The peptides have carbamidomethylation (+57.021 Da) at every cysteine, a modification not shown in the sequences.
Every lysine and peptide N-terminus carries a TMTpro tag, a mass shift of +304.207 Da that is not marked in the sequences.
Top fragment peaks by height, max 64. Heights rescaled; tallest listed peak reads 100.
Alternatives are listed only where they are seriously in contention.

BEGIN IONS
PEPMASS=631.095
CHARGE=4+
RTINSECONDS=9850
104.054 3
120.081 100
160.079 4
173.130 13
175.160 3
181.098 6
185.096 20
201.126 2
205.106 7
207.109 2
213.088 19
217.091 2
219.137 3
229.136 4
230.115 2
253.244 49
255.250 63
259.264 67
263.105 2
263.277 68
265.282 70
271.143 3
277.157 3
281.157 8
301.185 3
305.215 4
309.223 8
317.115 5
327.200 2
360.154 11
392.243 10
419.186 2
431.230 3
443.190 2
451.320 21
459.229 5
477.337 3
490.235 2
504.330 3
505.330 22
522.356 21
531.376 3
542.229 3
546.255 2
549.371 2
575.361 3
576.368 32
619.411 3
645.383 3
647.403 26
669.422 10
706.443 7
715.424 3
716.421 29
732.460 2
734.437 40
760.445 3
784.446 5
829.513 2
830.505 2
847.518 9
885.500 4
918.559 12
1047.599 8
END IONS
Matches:
#1 SLAASLAEPDFVMTDFAK | 0.99
Modifications: only the fixed ones | Calculated monoisotopic mass: 2520.3431 Da | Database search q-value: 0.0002 | Protein match: Ubiquitin-like modifier-activating enzyme 1 (Uba1, G3IBG3) | Protein positions: 305-322 | Stretches of unproven order: P9-M13
What each peak is:
* 120.081 = Imm-F
* 734.437 = b(5)
* 576.368 = b(3)
* 716.421 = b(5)-18
* 647.403 = b(4)
* 505.330 = b(2)
* 522.356 = y(2)
* 451.320 = y(1)
* 213.088 = PD internal
* 918.559 = b(7)
* 360.154 = PDF internal
* 392.243 = b(1)
* 669.422 = y(3)
* 847.518 = b(6)
* 1047.599 = b(8)
* 706.443 = a(5)
* 784.446 = y(4)
* 305.215 = intact tag
* 885.500 = y(5)
* 619.411 = a(4)
* 104.054 = Imm-M
* 477.337 = a(2)
* 230.115 = AAS internal
* 829.513 = b(6)-18

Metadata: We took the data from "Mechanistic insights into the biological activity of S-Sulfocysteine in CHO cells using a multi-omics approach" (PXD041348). Taxonomy: Cricetulus griseus. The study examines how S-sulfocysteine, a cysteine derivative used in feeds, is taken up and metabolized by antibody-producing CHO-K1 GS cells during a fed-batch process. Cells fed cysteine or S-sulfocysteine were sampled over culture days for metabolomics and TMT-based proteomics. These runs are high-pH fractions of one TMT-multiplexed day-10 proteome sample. The sample: run type: fraction series; strain: CHO-K1 GS; material: cells; extract: tryptic peptides, high pH reversed-phase fraction; fraction: fraction 3. The protease here was trypsin. Recorded on timsTOF Pro.